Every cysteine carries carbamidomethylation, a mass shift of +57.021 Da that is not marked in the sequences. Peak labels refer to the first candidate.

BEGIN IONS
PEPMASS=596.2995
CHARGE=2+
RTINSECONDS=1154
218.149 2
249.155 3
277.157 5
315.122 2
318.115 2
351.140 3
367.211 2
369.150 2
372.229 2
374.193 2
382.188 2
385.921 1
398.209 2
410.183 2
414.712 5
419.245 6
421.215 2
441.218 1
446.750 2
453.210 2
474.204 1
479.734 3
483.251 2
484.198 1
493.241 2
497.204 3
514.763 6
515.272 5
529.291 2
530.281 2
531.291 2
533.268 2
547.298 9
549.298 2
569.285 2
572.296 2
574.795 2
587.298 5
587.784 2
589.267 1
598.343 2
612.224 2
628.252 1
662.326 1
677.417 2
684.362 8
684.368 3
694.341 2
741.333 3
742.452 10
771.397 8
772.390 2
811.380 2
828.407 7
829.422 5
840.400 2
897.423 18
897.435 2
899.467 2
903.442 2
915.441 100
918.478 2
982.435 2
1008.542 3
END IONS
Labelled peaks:
* 419.245 = y3
* 547.298 = y4
* 684.362 = y5
* 771.397 = y6
* 828.407 = y7
* 414.712 = y7 2+
* 915.441 = y8
* 514.763 = y9 2+
* 277.157 = b2
* 421.215 = b4
* 529.291 = y4-H2O
* 530.281 = y4-NH3
* 811.380 = y7-NH3
* 897.435 = y8-H2O
* 249.155 = a2
* 587.298 = p-H2O 2+
* 587.784 = p-NH3 2+
* 369.150 = int(SGSH)
* 484.198 = int(SHQM)
Sequence: YISGSHQMLR
Probability correct: 99%
PTMs: none; Formula: C51H82N16O15S; Calculated monoisotopic mass: 1190.5866 Da; Intensity explained: 60%; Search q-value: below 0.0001; From protein: Bifunctional protein HldE (hldE, Q9A2C5); Residues: 114-123; Organism: Caulobacter vibrioides; Measured neutral mass: 1190.584 Da

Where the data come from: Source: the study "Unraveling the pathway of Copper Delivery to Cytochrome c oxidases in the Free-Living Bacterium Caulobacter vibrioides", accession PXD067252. Organism: Caulobacter vibrioides NA1000. The protein sample was treated with trypsin for digestion. Spectra were acquired on timsTOF Pro.